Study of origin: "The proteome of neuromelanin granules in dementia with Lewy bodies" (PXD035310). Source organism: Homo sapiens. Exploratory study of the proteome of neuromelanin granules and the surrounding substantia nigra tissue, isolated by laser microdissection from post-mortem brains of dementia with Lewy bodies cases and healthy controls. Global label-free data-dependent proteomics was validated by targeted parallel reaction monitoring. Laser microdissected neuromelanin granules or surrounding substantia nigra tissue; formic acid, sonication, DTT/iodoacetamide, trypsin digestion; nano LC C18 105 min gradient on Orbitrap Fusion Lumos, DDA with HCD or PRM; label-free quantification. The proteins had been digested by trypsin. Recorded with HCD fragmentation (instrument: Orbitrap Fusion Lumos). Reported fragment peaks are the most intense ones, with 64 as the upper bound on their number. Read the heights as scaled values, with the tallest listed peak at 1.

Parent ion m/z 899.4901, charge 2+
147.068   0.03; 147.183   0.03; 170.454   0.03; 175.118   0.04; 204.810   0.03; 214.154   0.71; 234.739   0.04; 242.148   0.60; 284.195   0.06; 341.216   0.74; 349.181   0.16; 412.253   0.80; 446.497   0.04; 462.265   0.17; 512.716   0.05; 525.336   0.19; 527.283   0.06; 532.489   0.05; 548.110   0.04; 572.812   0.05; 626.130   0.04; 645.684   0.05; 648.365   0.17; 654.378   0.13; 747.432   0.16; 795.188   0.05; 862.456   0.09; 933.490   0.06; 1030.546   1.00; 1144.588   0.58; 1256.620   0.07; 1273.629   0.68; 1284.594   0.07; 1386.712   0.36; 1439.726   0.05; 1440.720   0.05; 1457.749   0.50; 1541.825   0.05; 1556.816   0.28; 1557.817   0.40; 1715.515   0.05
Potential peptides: {"AAVIGDVIRVYSGHQGR": "90%"}
PTMs: none | Chemical formula: C78H128N26O23 | Calculated mass: 1796.9646 Da | Precursor error: +0.6 ppm | Matched intensity: 46% | Species: Homo sapiens | Residues whose order the peaks leave open: A1-V3, I4-G5, V7-G16
Matched peaks: 175.118 (y1) | 1386.712 (y12) | 1556.816 (y14) | 242.148 (b3) | 412.253 (b5) | 527.283 (b6) | 214.154 (a3) | 284.195 (AVI internal) | 341.216 (AVIG internal) | 1557.817 (y14 iso1)